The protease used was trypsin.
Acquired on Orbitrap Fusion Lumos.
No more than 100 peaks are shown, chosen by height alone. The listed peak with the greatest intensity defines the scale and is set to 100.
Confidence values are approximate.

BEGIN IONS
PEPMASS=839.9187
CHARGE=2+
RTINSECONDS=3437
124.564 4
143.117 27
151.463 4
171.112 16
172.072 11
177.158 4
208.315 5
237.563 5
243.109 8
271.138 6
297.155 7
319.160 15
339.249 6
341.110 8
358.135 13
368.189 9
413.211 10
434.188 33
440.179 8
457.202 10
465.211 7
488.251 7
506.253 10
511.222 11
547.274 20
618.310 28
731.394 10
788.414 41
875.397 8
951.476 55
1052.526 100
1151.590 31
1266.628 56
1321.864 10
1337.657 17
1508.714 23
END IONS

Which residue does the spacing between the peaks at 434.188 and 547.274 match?
Spacing 113.086 -> leucine or isoleucine (L/I), residue mass 113.084.

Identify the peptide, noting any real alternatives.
{"AVGNADVTYGLAIDGDK": "99%"}

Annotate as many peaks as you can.
  1052.526 y10
  1266.628 y12
  951.476 y9
  788.414 y8
  434.188 y4
  1151.590 y11
  618.310 y6
  143.117 a2
  1508.714 y15
  547.274 y5
  1337.657 y13
  171.112 b2
  319.160 y3
  358.135 int(GNAD)
  172.072 int(GN)
  511.222 b6-NH3
  413.211 b5
  731.394 y7
  243.109 int(GNA)
  271.138 int(VGN)